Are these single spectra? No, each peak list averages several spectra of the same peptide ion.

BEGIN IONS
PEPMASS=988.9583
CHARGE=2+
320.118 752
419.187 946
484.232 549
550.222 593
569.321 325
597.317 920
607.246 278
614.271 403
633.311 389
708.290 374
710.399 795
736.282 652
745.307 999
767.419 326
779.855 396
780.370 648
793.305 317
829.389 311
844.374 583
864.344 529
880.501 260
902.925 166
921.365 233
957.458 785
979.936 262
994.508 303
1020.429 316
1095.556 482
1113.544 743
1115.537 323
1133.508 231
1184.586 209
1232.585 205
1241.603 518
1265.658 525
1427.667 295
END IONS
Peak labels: 614.27 is y5 | 745.31 is y6 +M | 844.37 is y7 +V | 957.46 is y8 +L | 1113.54 is y10 +GV | 1184.59 is y11 +A | 1241.60 is y12 +G | 1427.67 is y14 +GE | 779.86 is y15^2+ +M | 829.39 is y16^2+ +V | 902.93 is y17^2+ +F | 320.12 is b3 +DGF | 419.19 is b4 +V | 550.22 is b5 +M | 607.25 is b6 +G | 736.28 is b7 +E | 793.31 is b8 +G | 864.34 is b9 +A | 921.37 is b10 +G | 1020.43 is b11 +V | 1133.51 is b12 +L | 1232.59 is b13 +V | 708.29 is a7 | 979.94 is prec-H2O^2+ | 780.37 is y15^2+ M+1
Best match: DGFVMGEGAGVLVMESLEH - 0.99
Formula: C85H133N21O29S2; Monoisotopic mass: 1975.9019 Da; Share of listed intensity explained: 69%; Bond coverage: 13 of 18

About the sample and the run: Biological source: Zea mays. Fragmentation | CID.